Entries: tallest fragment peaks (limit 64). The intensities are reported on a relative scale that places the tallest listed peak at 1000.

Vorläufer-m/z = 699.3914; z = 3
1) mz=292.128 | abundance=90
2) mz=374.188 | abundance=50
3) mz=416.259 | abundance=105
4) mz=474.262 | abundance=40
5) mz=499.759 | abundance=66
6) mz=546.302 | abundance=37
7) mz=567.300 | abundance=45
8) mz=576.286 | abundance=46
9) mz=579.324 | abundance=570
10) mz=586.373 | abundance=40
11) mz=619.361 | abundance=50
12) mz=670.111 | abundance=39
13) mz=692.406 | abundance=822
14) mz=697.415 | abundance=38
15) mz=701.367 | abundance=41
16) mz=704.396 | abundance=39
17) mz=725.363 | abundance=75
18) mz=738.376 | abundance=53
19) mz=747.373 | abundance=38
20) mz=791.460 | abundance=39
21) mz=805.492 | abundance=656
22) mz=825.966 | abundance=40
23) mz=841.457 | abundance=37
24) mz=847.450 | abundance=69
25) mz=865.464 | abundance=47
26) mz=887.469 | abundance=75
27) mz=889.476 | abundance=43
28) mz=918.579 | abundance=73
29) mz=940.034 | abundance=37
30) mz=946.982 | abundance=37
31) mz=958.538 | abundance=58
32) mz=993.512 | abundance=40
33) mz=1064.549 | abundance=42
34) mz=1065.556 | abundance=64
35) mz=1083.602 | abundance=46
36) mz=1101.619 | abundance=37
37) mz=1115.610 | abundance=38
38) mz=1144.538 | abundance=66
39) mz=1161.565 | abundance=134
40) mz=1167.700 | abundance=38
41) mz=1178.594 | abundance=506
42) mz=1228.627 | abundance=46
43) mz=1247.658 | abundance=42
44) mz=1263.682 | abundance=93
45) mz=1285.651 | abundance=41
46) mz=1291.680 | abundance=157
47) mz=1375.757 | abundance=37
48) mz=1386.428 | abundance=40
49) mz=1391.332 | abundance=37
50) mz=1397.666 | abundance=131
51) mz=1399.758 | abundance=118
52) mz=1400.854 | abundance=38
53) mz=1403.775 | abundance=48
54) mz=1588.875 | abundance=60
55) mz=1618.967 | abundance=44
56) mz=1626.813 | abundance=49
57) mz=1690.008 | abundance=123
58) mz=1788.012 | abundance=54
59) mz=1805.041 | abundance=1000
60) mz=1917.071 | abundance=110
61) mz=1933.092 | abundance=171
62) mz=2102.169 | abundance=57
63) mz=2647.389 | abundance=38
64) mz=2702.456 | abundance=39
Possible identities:
* YQDAIRVFANILLYIQR (prob. 99%)
Modifications: none | Mass error: -2.6 ppm | Share of listed intensity explained: 68% | Bond coverage: 12 of 16 | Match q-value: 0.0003 | Taxon: Mus musculus | Stretches of unproven order: I5-R6, V7-F8, I15-R17
Peaks accounted for: 292.128 [b2], 374.188 [b6²⁺], 416.259 [y3], 579.324 [y4], 692.406 [y5], 747.373 [b6], 805.492 [y6], 918.579 [y7], 958.538 [y16-NH3²⁺], 993.512 [b8], 1064.549 [b9], 1161.565 [b10-NH3], 1178.594 [b10], 1263.682 [a11], 1291.680 [b11], 1618.967 [y13], 1690.008 [y14], 1788.012 [y15-NH3], 1805.041 [y15], 1933.092 [y16]

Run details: Sample organism: Mus musculus. Proximity-biotinylated lysates (1 mg) digested with LysC/trypsin; biotinylated peptides enriched with anti-biotin antibody beads; C18 Stage tips; nanoElute C18 90 min gradient; timsTOF Pro positive mode PASEF. Recorded for this sample: treatment: proximity-dependent biotinylation of Lima1 interactors; extract: anti-biotin antibody enrichment of biotinylated peptides. Peptides were generated by digestion with trypsin. The instrument used was timsTOF Pro. Processing: isotope clusters collapsed and converted to charge 1; other peaks left as measured.